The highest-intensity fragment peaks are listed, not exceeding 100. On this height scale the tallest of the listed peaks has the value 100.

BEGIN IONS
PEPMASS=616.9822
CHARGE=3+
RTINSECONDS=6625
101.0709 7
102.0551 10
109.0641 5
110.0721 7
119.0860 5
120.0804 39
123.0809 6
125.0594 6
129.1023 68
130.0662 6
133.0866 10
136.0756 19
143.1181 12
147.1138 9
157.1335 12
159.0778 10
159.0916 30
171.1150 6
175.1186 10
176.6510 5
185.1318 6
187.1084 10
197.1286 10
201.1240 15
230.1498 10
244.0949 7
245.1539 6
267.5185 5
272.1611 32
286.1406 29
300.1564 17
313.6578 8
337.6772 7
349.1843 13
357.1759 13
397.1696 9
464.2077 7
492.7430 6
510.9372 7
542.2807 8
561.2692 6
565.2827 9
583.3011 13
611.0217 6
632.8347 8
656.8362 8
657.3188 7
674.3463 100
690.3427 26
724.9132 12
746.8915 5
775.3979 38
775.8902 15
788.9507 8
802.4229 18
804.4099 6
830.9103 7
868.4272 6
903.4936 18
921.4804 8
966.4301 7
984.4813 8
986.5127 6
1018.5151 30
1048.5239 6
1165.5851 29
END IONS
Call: LE(cam)GIDVFDTKPLDSSR
Posterior probability: 75%
Not ruled out: (cam)-LEGIDVFDTKPLDSSR (10%)
The fragments leave the site open.
Protein match: Cytochrome c oxidase subunit 4, mitochondrial (COX4, P04037); Location: 75-90; Species: Saccharomyces cerevisiae; Precursor neutral mass: 1847.925 Da
Marked peaks (best match): {"y1": 175.12, "y3": 349.18, "y4": 464.21, "y6": 674.35, "y6^2": 337.68, "y8": 903.49, "y9": 1018.52, "y10": 1165.59, "y10^2": 583.30, "y11^2": 632.83, "y12^2": 690.34, "y13^2": 746.89, "y14^2": 775.40, "y15^2": 868.43, "b2": 300.16, "b3": 357.18, "y6-17": 657.32, "a2": 272.16, "internal TK": 230.15, "internal E(cam)G": 244.09, "internal GID": 286.14, "imm F": 120.08}

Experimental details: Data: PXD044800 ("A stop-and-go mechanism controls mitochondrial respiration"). The sample material stems from Saccharomyces cerevisiae. Experimental condition: material: mitochondria. The protease used was trypsin. The instrument in this experiment was Orbitrap Exploris 480.